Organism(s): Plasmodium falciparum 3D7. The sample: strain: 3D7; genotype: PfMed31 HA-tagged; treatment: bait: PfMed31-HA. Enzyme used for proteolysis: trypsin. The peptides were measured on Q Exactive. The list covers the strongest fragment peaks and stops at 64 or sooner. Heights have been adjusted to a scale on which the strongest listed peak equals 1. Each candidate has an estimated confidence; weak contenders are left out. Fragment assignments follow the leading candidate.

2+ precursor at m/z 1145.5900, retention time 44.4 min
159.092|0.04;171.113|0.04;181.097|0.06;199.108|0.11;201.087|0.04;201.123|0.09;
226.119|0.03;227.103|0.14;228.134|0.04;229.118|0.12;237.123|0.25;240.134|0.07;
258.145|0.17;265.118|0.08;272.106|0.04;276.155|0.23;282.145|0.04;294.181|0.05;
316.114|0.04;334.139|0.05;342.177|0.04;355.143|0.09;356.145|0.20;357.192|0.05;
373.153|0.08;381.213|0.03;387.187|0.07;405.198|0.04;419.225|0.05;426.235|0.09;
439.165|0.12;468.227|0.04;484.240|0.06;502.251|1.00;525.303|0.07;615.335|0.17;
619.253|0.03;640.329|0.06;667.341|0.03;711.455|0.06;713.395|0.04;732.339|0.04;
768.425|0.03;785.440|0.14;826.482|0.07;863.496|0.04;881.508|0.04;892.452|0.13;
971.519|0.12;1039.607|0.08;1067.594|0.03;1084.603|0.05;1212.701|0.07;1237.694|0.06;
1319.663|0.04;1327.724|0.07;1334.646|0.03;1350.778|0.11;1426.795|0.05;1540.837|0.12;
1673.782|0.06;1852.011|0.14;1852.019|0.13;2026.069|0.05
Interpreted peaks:
276.16 → y2
405.20 → y3
502.25 → y4
615.34 → y5
785.44 → y7
971.52 → y8
1084.60 → y9
1212.70 → y10
1327.72 → y11
1426.80 → y12
1540.84 → y13
1852.02 → y16
2026.07 → y17
265.12 → b2
439.17 → b3
1319.66 → b11
258.15 → y2-H2O
387.19 → y3-H2O
484.24 → y4-H2O
619.25 → b5-H2O
732.34 → b6-H2O
237.12 → a2
171.11 → internal GL
181.10 → internal PT-H2O
199.11 → internal PT
227.10 → internal PE
228.13 → internal IN
272.11 → internal C[Propionamide]P
355.14 → internal C[Propionamide]PT-H2O
356.15 → internal PEE
357.19 → internal LWG
373.15 → internal C[Propionamide]PT
426.24 → internal PTIN
525.30 → internal PTINV
640.33 → internal PTINVD
159.09 → immonium W
Putative peptide: TYC[Propionamide]PTINVDKLWGLLPEEK [probable]
Mass error: -2.6 ppm
Cleavages seen: 13 of 18
Taxon: Plasmodium falciparum
Stretches of unproven order: T1-Y2, P4-I6, G13-L14, E18-K19